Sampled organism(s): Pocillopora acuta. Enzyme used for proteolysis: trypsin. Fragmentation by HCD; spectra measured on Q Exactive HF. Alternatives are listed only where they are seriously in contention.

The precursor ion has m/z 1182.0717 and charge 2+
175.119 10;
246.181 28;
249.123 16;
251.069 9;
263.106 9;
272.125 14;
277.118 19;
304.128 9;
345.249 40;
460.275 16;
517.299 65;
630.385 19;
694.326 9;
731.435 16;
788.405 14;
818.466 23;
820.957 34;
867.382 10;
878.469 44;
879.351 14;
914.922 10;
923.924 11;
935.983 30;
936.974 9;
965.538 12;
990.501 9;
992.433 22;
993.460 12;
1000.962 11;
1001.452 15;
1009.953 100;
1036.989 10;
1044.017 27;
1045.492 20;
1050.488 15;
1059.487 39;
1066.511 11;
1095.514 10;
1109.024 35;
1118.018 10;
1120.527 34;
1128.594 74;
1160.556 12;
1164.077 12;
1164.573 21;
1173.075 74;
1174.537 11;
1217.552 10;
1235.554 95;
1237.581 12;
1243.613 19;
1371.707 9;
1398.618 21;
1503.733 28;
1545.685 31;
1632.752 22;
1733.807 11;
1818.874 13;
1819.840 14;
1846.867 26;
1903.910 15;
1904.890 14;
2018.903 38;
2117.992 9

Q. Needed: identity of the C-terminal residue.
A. K = lysine.

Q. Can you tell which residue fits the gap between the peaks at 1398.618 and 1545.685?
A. Spacing 147.067 -> phenylalanine (F), residue mass 147.068.

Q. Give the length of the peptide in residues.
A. 20 amino acid residues.

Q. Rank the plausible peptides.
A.
- FETDDDRLKDYFSTIGDVVK (confidence 99%)

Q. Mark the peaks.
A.
246.181,y2
249.123,a2
272.125,GDV internal
277.118,b2
345.249,y3
460.275,y4
517.299,y5
630.385,y6
731.435,y7
818.466,y8
820.957,y14++
867.382,b14++
878.469,y15++
879.351,b7
914.922,b15-H2O++
923.924,b15++
935.983,y16++
965.538,y9
992.433,b8
1001.452,b17-NH3++
1009.953,b17++
1044.017,y18++
1050.488,b18-H2O++
1059.487,b18++
1109.024,b19++
1120.527,b9
1128.594,y10
1173.075,precursor-H2O++
1217.552,b10-H2O
1235.554,b10
1243.613,y11
1371.707,y12
1398.618,b11
1545.685,b12
1846.867,b15
2018.903,b17
2117.992,b18

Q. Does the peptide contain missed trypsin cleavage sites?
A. 2: after R7 and K9.

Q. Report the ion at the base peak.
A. The signal at m/z 1009.953 corresponds to b17++, namely the first 17 residues (FETDDDRLKDYFSTIGD), charge 2+.